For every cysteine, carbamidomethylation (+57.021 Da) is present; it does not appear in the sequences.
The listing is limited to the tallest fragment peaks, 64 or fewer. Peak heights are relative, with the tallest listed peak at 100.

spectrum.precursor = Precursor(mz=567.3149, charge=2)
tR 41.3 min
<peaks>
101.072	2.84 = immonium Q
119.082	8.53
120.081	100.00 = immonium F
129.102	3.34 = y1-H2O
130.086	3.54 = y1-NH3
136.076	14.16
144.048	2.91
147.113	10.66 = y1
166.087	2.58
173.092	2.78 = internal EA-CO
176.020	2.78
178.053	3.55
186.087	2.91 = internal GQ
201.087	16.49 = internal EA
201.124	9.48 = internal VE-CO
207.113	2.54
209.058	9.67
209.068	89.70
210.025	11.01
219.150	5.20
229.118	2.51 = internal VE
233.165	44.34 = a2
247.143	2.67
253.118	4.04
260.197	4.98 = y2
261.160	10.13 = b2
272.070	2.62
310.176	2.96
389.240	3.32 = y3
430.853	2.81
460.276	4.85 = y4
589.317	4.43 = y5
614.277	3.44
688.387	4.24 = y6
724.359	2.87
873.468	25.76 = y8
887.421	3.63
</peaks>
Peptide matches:
  FLGQVEAELK	firm, 99%
Modified residues: none
Chemical formula: C52H84N12O16
Calculated mass: 1132.6128 Da
Error: +2.1 ppm
Order taken from the database: F1-L2, G3-Q4

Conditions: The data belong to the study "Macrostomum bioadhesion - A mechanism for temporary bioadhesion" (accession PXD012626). Taxonomy: Macrostomum lignano. Sample conditions: strain: DV1; material: tail tissue; extract: deglycosylated. Peptides were produced with trypsin as the protease. Fragment spectra were generated by HCD and measured on Q Exactive.